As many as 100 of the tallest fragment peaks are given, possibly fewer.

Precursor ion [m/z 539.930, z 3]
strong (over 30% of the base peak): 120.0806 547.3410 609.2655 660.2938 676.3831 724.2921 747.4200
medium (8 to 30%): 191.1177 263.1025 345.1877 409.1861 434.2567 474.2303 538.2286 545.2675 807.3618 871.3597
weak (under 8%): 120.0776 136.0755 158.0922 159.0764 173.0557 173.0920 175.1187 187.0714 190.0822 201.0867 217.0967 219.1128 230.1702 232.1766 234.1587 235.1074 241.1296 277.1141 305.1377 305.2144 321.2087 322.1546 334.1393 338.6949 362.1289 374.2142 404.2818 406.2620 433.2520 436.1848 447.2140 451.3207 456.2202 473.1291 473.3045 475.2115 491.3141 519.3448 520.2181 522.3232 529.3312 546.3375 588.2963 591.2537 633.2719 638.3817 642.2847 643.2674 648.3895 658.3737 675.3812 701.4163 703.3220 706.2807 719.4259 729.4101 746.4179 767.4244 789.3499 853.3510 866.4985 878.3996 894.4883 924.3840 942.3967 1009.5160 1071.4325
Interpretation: (tmtpro)-EIEAFDAESM(ox)R (prob. 0.99)
Chemical formula: C62[13C]7H109N15[15N]2O25S
Monoisotopic mass: 1616.7677 Da
Cleavages seen: 10 of 10
Neutral mass: 1616.768 Da
Interpreted peaks: immonium F at 120.0806, y1-NH3 at 158.0922, DA-CO internal at 159.0764, EA-CO internal at 173.0920, y1 at 175.1187, DA internal at 187.0714, AF-CO internal at 191.1177, EA internal at 201.0867, AF internal at 219.1128, FD-CO internal at 235.1074, FD internal at 263.1025, y5 2+ at 305.1377, cleaved tag at 305.2144, y2 at 322.1546, AFD internal at 334.1393, y3-CH4SO at 345.1877, a1 at 406.2620, y3 at 409.1861, b1 at 434.2567, y7 2+ at 436.1848, y4-CH4SO at 474.2303, a2 at 519.3448, y4-H2O at 520.2181, b2-H2O at 529.3312, y4 at 538.2286, y5-CH4SO at 545.2675, b2 at 547.3410, y5-H2O at 591.2537, y5 at 609.2655, a3 at 648.3895, b3-H2O at 658.3737, y6-CH4SO at 660.2938, b3 at 676.3831, y6-H2O at 706.2807, a4 at 719.4259, y6 at 724.2921, b4-H2O at 729.4101, b4 at 747.4200, y7-CH4SO at 807.3618, y7-H2O at 853.3510, a5 at 866.4985, y7 at 871.3597, y8-CH4SO at 878.3996, b5 at 894.4883, y8-H2O at 924.3840, y8 at 942.3967, b6 at 1009.5160, y9 at 1071.4325

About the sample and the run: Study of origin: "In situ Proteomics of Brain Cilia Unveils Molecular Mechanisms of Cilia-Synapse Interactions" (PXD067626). Organism of origin: Mus musculus. The sample: extract: streptavidin-enriched biotinylated proteins; fraction: fraction 2. Cleaved with trypsin. Fragmentation used: HCD.